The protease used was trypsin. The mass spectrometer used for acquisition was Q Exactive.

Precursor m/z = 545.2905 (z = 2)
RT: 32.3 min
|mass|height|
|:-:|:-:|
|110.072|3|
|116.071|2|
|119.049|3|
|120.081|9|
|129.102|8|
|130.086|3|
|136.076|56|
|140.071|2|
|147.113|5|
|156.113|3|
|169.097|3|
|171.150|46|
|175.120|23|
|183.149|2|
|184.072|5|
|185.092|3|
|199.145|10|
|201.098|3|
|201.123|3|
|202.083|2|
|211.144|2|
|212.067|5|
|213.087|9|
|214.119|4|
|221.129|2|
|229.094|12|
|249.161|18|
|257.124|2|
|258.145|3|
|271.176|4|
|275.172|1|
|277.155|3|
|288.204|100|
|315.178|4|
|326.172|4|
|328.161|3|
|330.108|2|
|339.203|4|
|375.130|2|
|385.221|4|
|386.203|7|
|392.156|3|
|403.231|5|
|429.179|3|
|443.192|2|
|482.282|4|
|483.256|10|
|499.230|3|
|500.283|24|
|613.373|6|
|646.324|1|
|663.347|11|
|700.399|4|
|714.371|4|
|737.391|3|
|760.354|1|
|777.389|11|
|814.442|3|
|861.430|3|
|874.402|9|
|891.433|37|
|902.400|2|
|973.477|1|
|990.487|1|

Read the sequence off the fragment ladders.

Precursor m/z 545.2905, charge 2+, neutral mass 1088.566 Da.

y ladder, read from the C-terminal end, beginning with water plus a proton (19.018):
y1 175.120: +156.102 = R
y2 288.204: +113.084 = L/I
y3 403.231: +115.027 = D
y4 500.283: +97.052 = P
y5 663.347: +163.064 = Y
y6 777.389: +114.042 = N
y7 891.433: +114.044 = N
Gap from the last y ion to MH+: 198.14 = maybe V + V

That gives {198.14}NNYPDLR; these steps do not settle the rest. Leu and Ile weigh the same, so both are written L.

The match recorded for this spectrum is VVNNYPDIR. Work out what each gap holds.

VV accounts for the 198.14 gap (calc. 198.137).
Total: 1088.561 Da calculated, 1088.566 Da from the precursor.

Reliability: 0.99
Annotated peaks: 136.076 [immonium Y], 171.150 [a2], 175.120 [y1], 185.092 [internal-PD-CO], 199.145 [b2], 201.098 [internal-NN-CO], 213.087 [internal-PD], 214.119 [internal-VN], 229.094 [internal-NN], 271.176 [y2-NH3], 288.204 [y2], 326.172 [internal-PDI], 328.161 [internal-VNN], 385.221 [y3-H2O], 386.203 [y3-NH3], 392.156 [internal-NNY], 403.231 [y3], 483.256 [y4-NH3], 500.283 [y4], 646.324 [y5-NH3], 663.347 [y5], 760.354 [y6-NH3], 777.389 [y6], 874.402 [y7-NH3], 891.433 [y7], 973.477 [y8-NH3]